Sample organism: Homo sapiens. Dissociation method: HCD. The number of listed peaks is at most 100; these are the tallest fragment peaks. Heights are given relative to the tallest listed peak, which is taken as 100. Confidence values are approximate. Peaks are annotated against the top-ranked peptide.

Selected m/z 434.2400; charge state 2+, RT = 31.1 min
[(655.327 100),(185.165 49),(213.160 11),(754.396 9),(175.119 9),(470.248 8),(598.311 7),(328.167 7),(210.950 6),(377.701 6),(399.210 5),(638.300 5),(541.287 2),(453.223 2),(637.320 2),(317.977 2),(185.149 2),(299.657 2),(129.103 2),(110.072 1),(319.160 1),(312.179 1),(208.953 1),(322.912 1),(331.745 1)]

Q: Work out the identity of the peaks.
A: y7 (655.33), a2 (185.17), b2 (213.16), y8 (754.40), y1 (175.12), y4 (470.25), y6 (598.31), y7++ (328.17), y8++ (377.70), y3 (399.21), y7-NH3 (638.30), y5 (541.29), y4-NH3 (453.22), y7-H2O (637.32), y6++ (299.66), imm(H) (110.07), y7-H2O++ (319.16), y2 (312.18)

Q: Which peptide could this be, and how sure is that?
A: LVGGAASHR (confidence 0.90)